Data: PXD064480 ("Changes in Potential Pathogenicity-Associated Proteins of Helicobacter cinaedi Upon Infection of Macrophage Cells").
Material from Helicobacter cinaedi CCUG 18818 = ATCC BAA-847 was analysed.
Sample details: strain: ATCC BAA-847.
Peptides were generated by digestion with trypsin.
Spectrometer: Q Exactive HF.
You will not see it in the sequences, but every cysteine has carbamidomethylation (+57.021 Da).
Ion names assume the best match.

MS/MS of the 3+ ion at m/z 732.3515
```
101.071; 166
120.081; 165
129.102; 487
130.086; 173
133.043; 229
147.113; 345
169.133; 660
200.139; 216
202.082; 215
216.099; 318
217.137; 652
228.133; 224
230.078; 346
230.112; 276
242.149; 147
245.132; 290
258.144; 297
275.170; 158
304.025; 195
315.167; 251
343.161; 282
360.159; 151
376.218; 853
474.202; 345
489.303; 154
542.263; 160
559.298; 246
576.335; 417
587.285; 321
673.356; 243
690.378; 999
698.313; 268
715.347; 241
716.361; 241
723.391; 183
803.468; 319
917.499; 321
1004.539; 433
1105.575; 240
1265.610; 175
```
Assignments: {"y1": 147.113, "y2": 275.170, "y3": 376.218, "y4": 489.303, "y5": 576.335, "y6": 690.378, "y7": 803.468, "y8": 917.499, "y9": 1004.539, "y10": 1105.575, "y11": 1265.610, "b2": 245.132, "b3": 360.159, "b4": 474.202, "b5": 587.285, "b6": 715.347, "y1-H2O": 129.102, "y1-NH3": 130.086, "y2-NH3": 258.144, "y6-NH3": 673.356, "b6-NH3": 698.313, "a2": 217.137, "int. NL-CO": 200.139, "int. SN": 202.082, "int. QS": 216.099, "int. NL": 228.133, "int. DN": 230.078, "int. TQ": 230.112, "int. LQ": 242.149, "int. SNI": 315.167, "int. DNL": 343.161, "immonium Q": 101.071, "immonium C(cam)": 133.043}
Plausible peptides:
1. LMDNLQSQCTSNINSITQK | 0.99
Modifications: only the fixed ones
Molecular formula: C88H151N27O34S2
Intensity explained: 85%
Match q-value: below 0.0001
Protein: Aminotransferase (aspC, A0AAI8QGV5)
Position in protein: 261-279
Protein's organism: Helicobacter cinaedi
Residues whose order the peaks leave open: L1-M2, S7-Q8